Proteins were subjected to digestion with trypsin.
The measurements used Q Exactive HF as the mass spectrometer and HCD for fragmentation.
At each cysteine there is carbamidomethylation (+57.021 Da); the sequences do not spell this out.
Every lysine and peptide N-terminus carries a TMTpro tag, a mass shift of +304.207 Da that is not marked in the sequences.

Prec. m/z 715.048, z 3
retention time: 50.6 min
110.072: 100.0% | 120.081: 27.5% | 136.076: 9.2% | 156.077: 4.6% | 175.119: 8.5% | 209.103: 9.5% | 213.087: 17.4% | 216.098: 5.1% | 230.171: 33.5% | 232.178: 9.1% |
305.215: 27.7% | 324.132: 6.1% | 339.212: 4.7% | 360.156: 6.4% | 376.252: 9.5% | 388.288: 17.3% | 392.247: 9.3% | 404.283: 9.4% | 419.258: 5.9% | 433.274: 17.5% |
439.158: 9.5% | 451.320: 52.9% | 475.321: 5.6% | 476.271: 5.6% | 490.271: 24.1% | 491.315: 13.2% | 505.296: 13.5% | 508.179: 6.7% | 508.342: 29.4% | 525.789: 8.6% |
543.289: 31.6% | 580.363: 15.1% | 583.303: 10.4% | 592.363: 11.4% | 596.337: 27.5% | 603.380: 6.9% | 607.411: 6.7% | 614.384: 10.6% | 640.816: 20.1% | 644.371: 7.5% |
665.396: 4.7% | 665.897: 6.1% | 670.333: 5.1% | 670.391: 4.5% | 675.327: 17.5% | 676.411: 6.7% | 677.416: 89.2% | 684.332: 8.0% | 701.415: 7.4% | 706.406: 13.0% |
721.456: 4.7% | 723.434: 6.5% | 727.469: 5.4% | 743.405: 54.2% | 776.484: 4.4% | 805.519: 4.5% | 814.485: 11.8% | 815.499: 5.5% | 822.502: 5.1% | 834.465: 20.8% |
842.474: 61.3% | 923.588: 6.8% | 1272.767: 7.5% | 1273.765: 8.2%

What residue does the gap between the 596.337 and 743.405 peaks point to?
The distance between the peaks is 147.068, which fits the residue mass of phenylalanine (F), 147.068.

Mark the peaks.
mz,ion
451.32,y1 +K
580.36,y2 +E
677.42,y3 +P
339.21,y3²⁺
776.48,y4 +V
433.27,b1 +Q
596.34,b2 +Y
743.41,b3 +F
842.47,b4 +V
490.27,b5²⁺ +H
525.79,b6²⁺ +A
583.30,b7²⁺ +D
640.82,b8²⁺ +D
684.33,b9²⁺ +S
675.33,b9-H2O²⁺
209.10,internal-HA
324.13,internal-HAD
439.16,internal-HADD
110.07,Imm-H
120.08,Imm-F
136.08,Imm-Y
305.22,intact tag

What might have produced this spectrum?
QYFVHADDSVPEK, 99%

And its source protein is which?
ATP-dependent 6-phosphofructokinase 7 (PFK7, Q9C5J7), residues 51 to 63.

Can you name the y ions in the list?
y1, y2, y3 and y4.

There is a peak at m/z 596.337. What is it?
m/z 596.337, ion b2, the first 2 residues (QY), charge 1+.